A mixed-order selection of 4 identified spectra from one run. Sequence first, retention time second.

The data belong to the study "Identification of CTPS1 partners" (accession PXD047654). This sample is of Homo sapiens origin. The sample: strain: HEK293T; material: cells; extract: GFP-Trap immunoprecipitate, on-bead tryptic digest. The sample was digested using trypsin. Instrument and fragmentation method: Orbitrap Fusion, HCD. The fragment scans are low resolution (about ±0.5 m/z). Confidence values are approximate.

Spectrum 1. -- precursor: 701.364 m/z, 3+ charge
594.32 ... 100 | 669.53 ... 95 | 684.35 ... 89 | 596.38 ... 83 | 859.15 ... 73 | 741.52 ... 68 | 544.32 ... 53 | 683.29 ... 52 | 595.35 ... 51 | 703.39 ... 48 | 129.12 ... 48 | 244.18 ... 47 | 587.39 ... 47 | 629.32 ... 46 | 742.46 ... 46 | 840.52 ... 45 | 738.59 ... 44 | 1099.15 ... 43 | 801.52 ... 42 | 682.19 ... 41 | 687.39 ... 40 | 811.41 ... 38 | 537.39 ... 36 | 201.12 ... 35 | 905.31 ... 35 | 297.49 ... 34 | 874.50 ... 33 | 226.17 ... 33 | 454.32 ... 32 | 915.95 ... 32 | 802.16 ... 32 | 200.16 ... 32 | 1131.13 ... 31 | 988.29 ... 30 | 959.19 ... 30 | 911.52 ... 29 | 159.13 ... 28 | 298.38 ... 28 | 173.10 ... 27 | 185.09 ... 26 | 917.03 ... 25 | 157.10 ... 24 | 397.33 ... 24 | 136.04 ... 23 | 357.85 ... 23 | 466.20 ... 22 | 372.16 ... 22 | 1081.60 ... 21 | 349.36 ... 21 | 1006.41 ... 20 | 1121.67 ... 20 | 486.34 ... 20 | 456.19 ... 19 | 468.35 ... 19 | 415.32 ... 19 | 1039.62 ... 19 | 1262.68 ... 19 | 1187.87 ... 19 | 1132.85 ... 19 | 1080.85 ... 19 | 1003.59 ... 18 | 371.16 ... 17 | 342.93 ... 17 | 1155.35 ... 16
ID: KAIGGEFSDTNAAVEGTPLPK, firm
Ions assigned:
129.12 y1-H2O
157.10 b3^2
200.16 b2
226.17 y2-H2O
244.18 y2
371.16 y7^2
454.32 y4
456.19 y9^2
596.38 b12^2
703.39 b7
741.52 y7
840.52 y8
905.31 b9
911.52 y9
1006.41 b10
1262.68 b13
RT (min): 47.3

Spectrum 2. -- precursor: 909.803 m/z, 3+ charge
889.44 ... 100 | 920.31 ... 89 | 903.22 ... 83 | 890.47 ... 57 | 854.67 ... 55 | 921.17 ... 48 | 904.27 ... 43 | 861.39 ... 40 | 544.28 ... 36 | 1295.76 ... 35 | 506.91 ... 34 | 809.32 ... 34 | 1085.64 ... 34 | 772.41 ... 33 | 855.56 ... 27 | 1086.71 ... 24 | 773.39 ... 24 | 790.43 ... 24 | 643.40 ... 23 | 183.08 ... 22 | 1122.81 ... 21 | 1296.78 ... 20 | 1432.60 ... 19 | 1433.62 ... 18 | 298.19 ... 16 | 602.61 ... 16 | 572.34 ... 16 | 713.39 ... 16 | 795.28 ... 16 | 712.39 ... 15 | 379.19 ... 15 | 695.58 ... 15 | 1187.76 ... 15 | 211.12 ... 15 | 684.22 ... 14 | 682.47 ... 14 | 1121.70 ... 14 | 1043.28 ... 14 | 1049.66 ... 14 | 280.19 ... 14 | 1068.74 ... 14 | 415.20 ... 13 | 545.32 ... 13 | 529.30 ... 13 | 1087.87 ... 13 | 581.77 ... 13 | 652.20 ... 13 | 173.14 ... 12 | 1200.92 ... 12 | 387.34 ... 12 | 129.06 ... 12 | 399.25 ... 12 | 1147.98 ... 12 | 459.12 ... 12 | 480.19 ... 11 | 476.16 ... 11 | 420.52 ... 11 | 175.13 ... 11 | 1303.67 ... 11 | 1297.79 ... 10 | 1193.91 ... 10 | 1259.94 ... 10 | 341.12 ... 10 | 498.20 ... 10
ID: RETNSDSVPPGYEPISLLEALNGLR, firm
Ions assigned:
129.06 a1
173.14 y3^2
175.13 y1
572.34 y5
643.40 y6
652.20 b12^2
713.39 y13^2
772.41 y7
790.43 b7
861.39 a8
889.44 b8
890.47 b8 iso1
920.31 y17^2
1043.28 b19^2
1085.64 y10
1086.71 y10 iso1
1295.76 y12
1296.78 y12 iso1
1303.67 b12
1432.60 b13
1433.62 b13 iso1
RT (min): 103.5

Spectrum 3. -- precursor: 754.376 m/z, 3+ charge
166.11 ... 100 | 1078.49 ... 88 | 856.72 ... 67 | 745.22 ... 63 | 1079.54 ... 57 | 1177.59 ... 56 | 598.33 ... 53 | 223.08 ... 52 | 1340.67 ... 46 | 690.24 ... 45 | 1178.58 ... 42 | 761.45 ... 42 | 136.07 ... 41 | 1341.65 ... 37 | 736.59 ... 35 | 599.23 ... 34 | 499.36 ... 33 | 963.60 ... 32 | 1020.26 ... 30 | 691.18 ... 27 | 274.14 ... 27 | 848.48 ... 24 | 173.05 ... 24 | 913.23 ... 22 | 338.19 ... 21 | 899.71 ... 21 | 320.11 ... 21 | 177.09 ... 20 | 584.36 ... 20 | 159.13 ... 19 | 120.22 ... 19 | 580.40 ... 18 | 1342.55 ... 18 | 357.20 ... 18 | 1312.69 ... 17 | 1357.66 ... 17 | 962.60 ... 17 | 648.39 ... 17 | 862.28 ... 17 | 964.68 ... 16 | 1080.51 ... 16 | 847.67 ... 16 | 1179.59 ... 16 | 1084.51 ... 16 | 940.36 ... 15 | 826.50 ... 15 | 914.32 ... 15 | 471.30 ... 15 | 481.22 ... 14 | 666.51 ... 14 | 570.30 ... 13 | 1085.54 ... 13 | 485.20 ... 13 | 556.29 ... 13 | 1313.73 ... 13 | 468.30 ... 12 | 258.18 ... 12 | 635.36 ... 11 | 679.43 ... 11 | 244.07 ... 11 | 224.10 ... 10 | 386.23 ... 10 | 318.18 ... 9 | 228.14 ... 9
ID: RTQIVYSDDVYKENLVDGF, firm
Ions assigned:
120.22 imm. F
136.07 imm. Y
166.11 y1
223.08 y2
258.18 b2
320.11 y3-H2O
338.19 y3
386.23 b3
471.30 a4
481.22 b4-H2O
499.36 b4
580.40 b5-H2O or b10-H2O^2
598.33 b5
761.45 b6
847.67 b14-H2O^2
848.48 b7
856.72 b14^2
913.23 b15^2
962.60 b16^2
963.60 b8
964.68 b8 iso1
1020.26 b17^2
1078.49 b9
1079.54 b9 iso1
1084.51 y9
1085.54 y9 iso1
1177.59 b10
1178.58 b10 iso1
1340.67 b11
1341.65 b11 iso1
RT (min): 67.8

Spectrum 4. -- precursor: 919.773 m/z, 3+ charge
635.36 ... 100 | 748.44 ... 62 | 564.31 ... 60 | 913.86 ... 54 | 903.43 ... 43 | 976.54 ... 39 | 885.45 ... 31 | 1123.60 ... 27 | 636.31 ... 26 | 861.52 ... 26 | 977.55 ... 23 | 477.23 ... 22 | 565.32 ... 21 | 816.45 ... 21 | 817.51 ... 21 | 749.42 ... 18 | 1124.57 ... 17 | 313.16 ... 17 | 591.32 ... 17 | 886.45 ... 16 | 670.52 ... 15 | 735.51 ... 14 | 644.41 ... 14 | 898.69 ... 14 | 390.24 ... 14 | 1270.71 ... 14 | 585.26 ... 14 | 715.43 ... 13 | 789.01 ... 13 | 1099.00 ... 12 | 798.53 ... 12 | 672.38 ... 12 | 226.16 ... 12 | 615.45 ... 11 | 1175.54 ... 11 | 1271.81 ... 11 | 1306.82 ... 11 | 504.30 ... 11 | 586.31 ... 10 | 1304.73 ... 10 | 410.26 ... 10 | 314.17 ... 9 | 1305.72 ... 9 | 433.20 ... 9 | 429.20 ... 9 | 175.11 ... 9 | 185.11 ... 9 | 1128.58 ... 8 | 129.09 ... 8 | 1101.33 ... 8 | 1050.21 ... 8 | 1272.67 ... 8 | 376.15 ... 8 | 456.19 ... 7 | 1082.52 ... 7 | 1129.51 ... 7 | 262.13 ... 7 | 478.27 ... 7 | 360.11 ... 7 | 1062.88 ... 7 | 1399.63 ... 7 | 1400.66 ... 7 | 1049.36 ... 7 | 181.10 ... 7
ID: IAQPSM(ox)TASPQTEEFFDLIASSQSR, firm
Ions assigned:
175.11 y1
185.11 b2
262.13 y2
313.16 b3
390.24 y3
410.26 b4
477.23 y4
478.27 y4 iso1
564.31 y5
565.32 y5 iso1
615.45 b12^2
635.36 y6
636.31 y6 iso1
644.41 b6
735.51 b14-H2O^2
748.44 y7
749.42 y7 iso1
816.45 b8
861.52 y8
885.45 b9-H2O
903.43 b9
913.86 precursor-H2O^3
976.54 y9
977.55 y9 iso1
1123.60 y10
1124.57 y10 iso1
1128.58 b11
1129.51 b11 iso1
1175.54 b22-H2O^2
1270.71 y11
1271.81 y11 iso1
1399.63 y12
1400.66 y12 iso1
RT (min): 95.0